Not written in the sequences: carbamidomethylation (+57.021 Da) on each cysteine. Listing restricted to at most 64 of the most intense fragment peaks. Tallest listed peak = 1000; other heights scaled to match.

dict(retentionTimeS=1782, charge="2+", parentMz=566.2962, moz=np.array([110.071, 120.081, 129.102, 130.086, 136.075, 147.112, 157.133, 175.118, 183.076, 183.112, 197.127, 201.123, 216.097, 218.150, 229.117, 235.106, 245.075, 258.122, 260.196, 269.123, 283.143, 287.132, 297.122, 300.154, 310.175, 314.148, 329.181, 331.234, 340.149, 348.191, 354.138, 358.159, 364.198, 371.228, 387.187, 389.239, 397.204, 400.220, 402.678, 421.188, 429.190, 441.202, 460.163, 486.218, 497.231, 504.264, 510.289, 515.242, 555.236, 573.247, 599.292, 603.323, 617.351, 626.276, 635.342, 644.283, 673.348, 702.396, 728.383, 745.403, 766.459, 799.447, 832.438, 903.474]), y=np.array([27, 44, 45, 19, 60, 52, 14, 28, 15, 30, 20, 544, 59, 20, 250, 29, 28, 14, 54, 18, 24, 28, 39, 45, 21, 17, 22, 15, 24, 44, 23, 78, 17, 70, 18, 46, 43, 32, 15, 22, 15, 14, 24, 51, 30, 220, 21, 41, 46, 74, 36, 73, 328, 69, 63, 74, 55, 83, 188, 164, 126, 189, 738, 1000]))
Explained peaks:
129.102 → y_1-H2O
130.086 → y_1-NH3
147.112 → y_1
201.123 → a_2
216.097 → int(SQ)
229.117 → b_2
245.075 → int(DE)
260.196 → y_2
269.123 → int(ASQ-H2O)
287.132 → int(ASQ)
300.154 → b_3
329.181 → int(SQI)
340.149 → int(IDE-H2O)
358.159 → int(IDE)
364.198 → y_6-H2O^2
371.228 → y_3-H2O
387.187 → b_4
389.239 → y_3
400.220 → int(LASQ)
486.218 → int(QIDE)
497.231 → b_5-H2O
504.264 → y_4
515.242 → b_5
617.351 → y_5
728.383 → y_6-NH3
745.403 → y_6
832.438 → y_7
903.474 → y_8
Possible peptides:
- DLASQIDEIK (0.99)
Modifications: none | Chemical formula: C48H82N12O19 | Mass error: -3.6 ppm | Bonds covered: 8 of 9 | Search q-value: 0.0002 | Neutral mass: 1130.578 Da | Order not shown by the fragments: D1-L2

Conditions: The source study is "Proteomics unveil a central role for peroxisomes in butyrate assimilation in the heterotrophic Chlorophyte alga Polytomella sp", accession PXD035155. The specimen is from Polytomella sp. SAG 198.80. Recorded for this sample: strain: SAG 198.80; material: cells; medium: HBP medium with butyrate (1 gC/L); time: exponential growth phase. The enzyme used for digestion was trypsin. MS/MS acquired on Q Exactive HF.